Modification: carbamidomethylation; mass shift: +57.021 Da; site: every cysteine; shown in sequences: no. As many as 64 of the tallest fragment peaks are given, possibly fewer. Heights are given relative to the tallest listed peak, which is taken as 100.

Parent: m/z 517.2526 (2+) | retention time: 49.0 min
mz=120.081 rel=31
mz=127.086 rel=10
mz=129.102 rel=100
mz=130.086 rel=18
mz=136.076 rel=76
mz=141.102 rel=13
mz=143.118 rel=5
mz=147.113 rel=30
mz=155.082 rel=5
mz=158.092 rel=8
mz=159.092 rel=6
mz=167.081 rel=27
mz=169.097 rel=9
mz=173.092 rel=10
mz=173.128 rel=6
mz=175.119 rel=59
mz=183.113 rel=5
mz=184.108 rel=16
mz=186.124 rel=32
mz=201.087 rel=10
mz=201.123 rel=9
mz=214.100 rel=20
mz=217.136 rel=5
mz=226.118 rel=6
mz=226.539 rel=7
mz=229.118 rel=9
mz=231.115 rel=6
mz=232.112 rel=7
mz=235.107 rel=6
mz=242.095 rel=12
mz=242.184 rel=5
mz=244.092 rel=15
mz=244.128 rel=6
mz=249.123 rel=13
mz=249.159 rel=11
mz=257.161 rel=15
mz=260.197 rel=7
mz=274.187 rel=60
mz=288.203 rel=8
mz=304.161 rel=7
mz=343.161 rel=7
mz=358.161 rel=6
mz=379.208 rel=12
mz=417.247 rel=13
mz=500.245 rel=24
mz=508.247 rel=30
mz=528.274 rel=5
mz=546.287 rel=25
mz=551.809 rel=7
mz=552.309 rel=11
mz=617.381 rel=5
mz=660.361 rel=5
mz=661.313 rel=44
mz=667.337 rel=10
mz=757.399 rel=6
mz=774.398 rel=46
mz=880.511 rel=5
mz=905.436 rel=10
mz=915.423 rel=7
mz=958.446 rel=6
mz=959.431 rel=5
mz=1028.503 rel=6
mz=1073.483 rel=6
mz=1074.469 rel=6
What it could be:
1) QMLDELER: high
Formula: C42H72N12O16S
Monoisotopic mass: 1032.4910 Da
Bond coverage: 7 of 7
From protein: Peptide chain release factor 1 (prfA, A0A7V4NGB7)
Protein positions: 15-22
Protein's organism: Fervidobacterium pennivorans
Precursor neutral mass: 1032.491 Da
Order not fixed by the main ion series: none
Peak labels:
- 175.119: y1+
- 774.398: y6+
- 661.313: y5+
- 508.247: prec-H2O++
- 546.287: y4+
- 417.247: y3+
- 242.095: b2-H2O+
- 905.436: y7+
- 158.092: y1-NH3+
- 232.112: a2+
- 304.161: y2+
- 358.161: int(LDE)
- 528.274: y4-H2O+

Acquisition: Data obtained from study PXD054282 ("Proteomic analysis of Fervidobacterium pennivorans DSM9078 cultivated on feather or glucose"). Sample: Fervidobacterium pennivorans DSM 9078. Sample details: strain: DSM 9078; genome: CP003260. Protease: trypsin. Spectrometer: Orbitrap Exploris 480.